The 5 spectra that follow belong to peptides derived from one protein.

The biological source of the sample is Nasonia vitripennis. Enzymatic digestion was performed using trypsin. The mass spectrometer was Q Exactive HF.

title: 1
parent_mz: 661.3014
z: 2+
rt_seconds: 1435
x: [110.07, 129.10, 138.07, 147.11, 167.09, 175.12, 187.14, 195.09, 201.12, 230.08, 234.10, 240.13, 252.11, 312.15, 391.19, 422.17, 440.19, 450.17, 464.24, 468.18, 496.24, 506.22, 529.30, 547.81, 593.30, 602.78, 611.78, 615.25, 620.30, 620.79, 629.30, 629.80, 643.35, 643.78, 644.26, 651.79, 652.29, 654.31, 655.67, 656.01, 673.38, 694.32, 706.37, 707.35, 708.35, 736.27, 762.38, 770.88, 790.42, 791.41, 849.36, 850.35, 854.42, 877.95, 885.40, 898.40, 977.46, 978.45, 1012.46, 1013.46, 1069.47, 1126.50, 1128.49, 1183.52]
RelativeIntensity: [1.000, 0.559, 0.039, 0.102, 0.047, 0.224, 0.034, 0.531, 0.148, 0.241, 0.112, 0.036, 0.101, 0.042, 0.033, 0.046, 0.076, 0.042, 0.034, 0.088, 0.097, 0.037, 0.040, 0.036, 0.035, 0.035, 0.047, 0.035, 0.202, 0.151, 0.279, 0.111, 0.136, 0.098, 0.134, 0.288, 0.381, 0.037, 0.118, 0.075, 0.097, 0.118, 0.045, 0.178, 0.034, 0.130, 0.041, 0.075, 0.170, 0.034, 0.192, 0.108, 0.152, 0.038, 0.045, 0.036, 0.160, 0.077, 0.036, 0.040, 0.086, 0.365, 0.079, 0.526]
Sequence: ESNHFNASM[+15.9949]LR
Match confidence: high
Peak labels:
mz,ion
110.07,Imm-H
175.12,y1
440.19,a4
450.17,b4-H2O
464.24,y8-CH4SO²⁺
468.18,b4
496.24,y8²⁺
529.30,y5-CH4SO
593.30,y5
615.25,b5
629.30,parent-CH4SO²⁺
643.35,y6-CH4SO
652.29,parent-H2O²⁺
707.35,y6
854.42,y7
Further peaks fit a co-eluting peptide: DNIKLDDDSER [z=2] - b2 230.08, y3 391.19, y4 506.22, y6 736.27, y7 849.36, y8 977.46

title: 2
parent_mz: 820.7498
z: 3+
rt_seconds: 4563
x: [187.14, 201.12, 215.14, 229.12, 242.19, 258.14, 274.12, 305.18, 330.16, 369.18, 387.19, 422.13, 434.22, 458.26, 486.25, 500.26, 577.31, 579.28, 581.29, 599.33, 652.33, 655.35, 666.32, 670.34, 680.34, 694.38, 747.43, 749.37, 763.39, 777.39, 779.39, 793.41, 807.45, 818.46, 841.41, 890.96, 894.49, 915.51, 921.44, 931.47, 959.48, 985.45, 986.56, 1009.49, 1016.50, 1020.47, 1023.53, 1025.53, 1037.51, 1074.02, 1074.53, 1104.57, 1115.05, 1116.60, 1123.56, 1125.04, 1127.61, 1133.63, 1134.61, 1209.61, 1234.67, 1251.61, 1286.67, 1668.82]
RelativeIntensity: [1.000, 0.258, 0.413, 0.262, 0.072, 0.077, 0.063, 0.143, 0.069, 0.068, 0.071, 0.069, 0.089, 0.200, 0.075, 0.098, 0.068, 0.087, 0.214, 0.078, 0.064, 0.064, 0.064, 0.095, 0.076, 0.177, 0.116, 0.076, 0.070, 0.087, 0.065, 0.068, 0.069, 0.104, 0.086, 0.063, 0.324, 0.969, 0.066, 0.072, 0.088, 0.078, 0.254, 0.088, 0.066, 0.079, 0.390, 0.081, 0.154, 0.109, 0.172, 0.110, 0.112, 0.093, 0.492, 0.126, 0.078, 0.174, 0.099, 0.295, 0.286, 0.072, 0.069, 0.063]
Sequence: TIVDNHLSENKWESLLFESAK
Match confidence: high
Peak labels:
mz,ion
187.14,a2
201.12,y2-NH3
215.14,b2
305.18,y3
434.22,y4
581.29,y5
680.34,b6
694.38,y6
749.37,y19³⁺
793.41,b7
807.45,y7
890.96,y15²⁺
894.49,y8
931.47,b16-H2O²⁺
959.48,y16²⁺
1009.49,b9
1016.50,y17²⁺
1023.53,y9
1074.02,y18²⁺
1074.53,y18²⁺+i
1115.05,y19-NH3²⁺
1209.61,y10
1251.61,b11
Further peaks fit a co-eluting peptide: VETGVLKPGM[+15.9949]VVTFAPAGLTTEVK [z=3] - b2 229.12, b3 330.16, b4 387.19, b5 486.25, y5 577.31, y8 818.46, y9 915.51, b11 1127.61, y12 1234.67

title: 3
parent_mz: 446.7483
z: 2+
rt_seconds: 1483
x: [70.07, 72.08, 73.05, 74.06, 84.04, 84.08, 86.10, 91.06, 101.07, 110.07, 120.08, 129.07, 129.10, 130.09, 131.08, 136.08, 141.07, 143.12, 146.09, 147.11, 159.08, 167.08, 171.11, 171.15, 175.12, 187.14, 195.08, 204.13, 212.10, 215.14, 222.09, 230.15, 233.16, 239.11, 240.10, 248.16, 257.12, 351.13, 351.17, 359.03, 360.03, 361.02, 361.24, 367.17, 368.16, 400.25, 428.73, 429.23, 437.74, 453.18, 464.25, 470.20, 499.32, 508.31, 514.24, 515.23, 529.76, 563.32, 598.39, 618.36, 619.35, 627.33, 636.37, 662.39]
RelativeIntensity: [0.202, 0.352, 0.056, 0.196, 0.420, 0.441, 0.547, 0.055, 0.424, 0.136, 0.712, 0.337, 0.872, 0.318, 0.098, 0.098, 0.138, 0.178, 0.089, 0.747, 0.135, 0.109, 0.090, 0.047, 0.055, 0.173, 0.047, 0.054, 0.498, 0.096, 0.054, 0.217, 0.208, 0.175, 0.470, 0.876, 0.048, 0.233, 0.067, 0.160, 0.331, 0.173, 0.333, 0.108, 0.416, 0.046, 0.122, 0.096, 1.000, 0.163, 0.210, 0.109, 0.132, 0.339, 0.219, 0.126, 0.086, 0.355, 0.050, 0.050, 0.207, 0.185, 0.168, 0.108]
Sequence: QQQFLTK
Match confidence: high
Peak labels:
mz,ion
74.06,Imm-T
84.04,Imm-Q-NH3
84.08,Imm-K-NH3
86.10,Imm-L/I
101.07,a1
120.08,Imm-F
129.10,y1-H2O
130.09,y1-NH3
147.11,y1
187.14,int. LT-CO
215.14,int. LT
230.15,y2-H2O
239.11,b2-H2O
240.10,b2-NH3
248.16,y2
257.12,b2
361.24,y3
367.17,b3-H2O
368.16,b3-NH3
437.74,parent-H2O²⁺
508.31,y4
514.24,b4-H2O
618.36,y5-H2O
619.35,y5-NH3
627.33,b5-H2O
636.37,y5
Further peaks fit a co-eluting peptide: GTAVVLM[+15.9949]GK [z=2] - b2 159.08, y2 204.13, y3 351.17, y4 464.25, y5 563.32, y6 662.39

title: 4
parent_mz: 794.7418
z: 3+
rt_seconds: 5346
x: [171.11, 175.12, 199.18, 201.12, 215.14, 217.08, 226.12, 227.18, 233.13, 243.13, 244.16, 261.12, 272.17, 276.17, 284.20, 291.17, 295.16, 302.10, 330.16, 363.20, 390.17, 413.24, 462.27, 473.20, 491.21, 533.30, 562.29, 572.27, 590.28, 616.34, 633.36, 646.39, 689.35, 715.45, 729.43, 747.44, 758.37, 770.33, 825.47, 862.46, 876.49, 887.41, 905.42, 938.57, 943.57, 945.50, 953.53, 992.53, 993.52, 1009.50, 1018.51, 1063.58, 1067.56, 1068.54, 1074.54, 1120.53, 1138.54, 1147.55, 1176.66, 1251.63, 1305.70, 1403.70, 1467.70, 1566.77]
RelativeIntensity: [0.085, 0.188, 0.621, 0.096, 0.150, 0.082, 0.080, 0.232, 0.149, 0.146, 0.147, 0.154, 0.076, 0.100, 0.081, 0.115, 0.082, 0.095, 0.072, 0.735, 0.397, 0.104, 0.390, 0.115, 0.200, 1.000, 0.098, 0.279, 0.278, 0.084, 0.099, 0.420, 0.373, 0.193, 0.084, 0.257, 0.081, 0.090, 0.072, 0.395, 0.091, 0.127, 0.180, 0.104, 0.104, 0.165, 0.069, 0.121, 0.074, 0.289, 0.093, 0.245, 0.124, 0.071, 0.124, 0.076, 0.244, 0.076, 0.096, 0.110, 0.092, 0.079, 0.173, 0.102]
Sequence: LIPYETVVSELEM[+15.9949]DTIAVSTR
Match confidence: high
Peak labels:
mz,ion
171.11,int. AV
175.12,y1
199.18,a2
201.12,int. TV
215.14,int. TI
217.08,int. SE
227.18,b2
233.13,int. PY-CO
243.13,int. EL
261.12,int. PY
276.17,y2
284.20,int. IAV
330.16,int. ETV
363.20,y3
390.17,int. PYE
462.27,y4
491.21,int. PYET
533.30,y5
590.28,int. PYETV
616.34,b5
646.39,y6
689.35,int. PYETVV
729.43,y7-H2O
747.44,y7
862.46,y8
945.50,y9-CH4SO
1009.50,y9
1074.54,y10-CH4SO
1120.53,y10-H2O
1138.54,y10
1251.63,y11
1403.70,y13-CH4SO
1467.70,y13
1566.77,y14

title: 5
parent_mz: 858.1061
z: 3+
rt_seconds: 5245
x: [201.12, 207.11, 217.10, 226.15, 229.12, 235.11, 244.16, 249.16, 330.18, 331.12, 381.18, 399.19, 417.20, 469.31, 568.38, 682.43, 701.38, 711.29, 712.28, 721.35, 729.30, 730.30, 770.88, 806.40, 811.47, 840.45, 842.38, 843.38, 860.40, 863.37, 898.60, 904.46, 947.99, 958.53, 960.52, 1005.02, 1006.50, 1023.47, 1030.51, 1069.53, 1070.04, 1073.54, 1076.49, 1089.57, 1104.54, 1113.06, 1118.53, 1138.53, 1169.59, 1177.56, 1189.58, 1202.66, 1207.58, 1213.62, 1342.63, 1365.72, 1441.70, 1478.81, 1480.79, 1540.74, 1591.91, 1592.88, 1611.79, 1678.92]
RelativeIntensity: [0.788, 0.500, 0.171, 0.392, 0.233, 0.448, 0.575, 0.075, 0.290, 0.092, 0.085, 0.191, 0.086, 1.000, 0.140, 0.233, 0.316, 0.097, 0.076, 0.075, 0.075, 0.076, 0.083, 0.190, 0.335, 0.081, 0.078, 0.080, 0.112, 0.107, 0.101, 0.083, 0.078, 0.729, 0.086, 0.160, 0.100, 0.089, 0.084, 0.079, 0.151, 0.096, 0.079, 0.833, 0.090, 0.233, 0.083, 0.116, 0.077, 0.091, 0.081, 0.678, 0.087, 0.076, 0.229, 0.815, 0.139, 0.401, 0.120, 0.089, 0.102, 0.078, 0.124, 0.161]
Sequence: FSLSENSESLLYLMFENVPKPK
Match confidence: high
Peak labels:
mz,ion
201.12,int. SL
207.11,a2
217.10,b2-H2O
226.15,y2-H2O
235.11,b2
244.16,y2
330.18,b3-H2O
331.12,int. SEN
469.31,y4
568.38,y5
682.43,y6
811.47,y7
947.99,y16²⁺
958.53,y8
1005.02,y17²⁺
1069.53,y18²⁺
1070.04,y18²⁺+i
1076.49,b10-H2O
1089.57,y9
1104.54,y19-NH3²⁺
1113.06,y19²⁺
1169.59,y20²⁺
1189.58,b11-H2O
1202.66,y10
1207.58,b11
1213.62,b21²⁺
1365.72,y11
1478.81,y12
1591.91,y13
1678.92,y14

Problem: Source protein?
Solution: Presequence protease, mitochondrial (100120144, A0A7M7G4T9).

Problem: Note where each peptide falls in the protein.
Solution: FSLSENSESLLYLMFENVPKPK (337-358), LIPYETVVSELEMDTIAVSTR (603-623), ESNHFNASMLR (707-717), QQQFLTK (718-724), TIVDNHLSENKWESLLFESAK (898-918).

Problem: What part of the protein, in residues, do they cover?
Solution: 82 of 1023 amino acid residues (8%).